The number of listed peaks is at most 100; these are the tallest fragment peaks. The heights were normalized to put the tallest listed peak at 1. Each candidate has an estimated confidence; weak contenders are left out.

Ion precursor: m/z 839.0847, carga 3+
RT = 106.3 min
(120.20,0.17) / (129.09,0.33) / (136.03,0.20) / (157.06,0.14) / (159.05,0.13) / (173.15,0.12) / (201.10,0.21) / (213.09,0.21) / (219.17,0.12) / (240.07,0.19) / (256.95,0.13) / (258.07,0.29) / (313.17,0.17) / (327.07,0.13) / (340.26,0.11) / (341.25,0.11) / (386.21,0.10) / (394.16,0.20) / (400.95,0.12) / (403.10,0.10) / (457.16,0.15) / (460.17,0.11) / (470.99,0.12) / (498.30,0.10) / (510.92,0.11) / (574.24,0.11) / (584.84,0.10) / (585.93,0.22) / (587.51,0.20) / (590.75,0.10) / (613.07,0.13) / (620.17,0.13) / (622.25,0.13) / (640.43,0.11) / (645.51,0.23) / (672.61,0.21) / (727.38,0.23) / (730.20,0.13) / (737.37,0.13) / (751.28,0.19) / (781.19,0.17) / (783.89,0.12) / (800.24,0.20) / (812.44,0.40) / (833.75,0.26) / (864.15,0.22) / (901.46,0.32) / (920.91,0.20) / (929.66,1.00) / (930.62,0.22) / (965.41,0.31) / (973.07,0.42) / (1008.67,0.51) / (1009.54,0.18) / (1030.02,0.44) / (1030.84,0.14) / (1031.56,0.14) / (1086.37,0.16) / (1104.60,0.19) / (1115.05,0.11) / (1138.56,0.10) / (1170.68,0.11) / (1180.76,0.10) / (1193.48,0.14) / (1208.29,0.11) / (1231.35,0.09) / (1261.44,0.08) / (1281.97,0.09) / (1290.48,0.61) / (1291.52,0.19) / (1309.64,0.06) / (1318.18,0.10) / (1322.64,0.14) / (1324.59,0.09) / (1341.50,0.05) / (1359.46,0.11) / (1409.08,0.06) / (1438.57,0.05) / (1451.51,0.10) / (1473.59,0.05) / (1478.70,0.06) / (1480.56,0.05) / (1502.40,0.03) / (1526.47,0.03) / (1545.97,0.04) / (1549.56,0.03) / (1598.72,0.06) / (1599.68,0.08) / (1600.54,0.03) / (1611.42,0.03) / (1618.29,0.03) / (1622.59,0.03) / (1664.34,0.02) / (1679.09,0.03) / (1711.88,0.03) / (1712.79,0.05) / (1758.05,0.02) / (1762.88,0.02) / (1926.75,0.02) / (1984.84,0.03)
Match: AANSLEAFIFETQDKLDQAEFK
Assignment confidence: confident
Modifications: none; Chemical formula: C113H171N27O38; Error: +1.8 ppm; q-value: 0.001; Neutral mass: 2514.232 Da; Order not shown by the fragments: A1-N3, T12-L16, Q18-K22
Peak assignments: y5 622.25 | y6 737.37 | y11 1322.64 | y12 1451.51 | y13 1598.72 | y13(2+) 800.24 | y14 1711.88 | y15(2+) 929.66 | y16(2+) 965.41 | y17(2+) 1030.02 | y18(2+) 1086.37 | b3 256.95 | b5 457.16 | b11 1193.48 | b3-17 240.07 | b4-17 327.07 | y1-18 or b3(2+) 129.09 | F immonium 120.20

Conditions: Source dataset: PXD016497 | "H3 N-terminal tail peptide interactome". Source species: Xenopus laevis. Sample details: material: egg extract; extract: biotinylated H3.3 N-terminal tail peptide pull-down, streptavidin beads. Proteolysis: trypsin. MS/MS on Orbitrap Fusion, fragmentation by HCD. MS2 resolution: low (0.5 m/z tolerance).